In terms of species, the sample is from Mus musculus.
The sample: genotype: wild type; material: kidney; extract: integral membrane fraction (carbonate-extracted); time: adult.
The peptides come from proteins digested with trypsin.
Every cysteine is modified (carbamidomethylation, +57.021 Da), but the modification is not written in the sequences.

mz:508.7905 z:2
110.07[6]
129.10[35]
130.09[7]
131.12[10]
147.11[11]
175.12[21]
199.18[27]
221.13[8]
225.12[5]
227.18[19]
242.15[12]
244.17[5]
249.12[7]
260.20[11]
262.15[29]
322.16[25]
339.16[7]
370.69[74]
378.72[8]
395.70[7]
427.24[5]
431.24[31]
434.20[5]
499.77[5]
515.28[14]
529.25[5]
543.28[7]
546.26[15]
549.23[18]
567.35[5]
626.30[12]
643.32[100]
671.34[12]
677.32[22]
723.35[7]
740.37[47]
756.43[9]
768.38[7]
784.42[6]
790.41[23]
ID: LIIKDGDSR (0.99)
Mods: none | Molecular formula: C43H77N13O15 | Calculated mass: 1015.5662 Da | Error: +0.2 ppm | Explained intensity: 26% | Bond coverage: 6 of 8 | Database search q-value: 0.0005 | Source protein: Cubilin (Cubn, Q9JLB4) | Protein positions: 2037-2045 | Order not fixed by the main ion series: G6-D7
Explained peaks: y1 (175.12); y2 (262.15); y4 (434.20); y5 (549.23); y6 (677.32); y6(2+) (339.16); y7 (790.41); y7(2+) (395.70); b2 (227.18); a2 (199.18)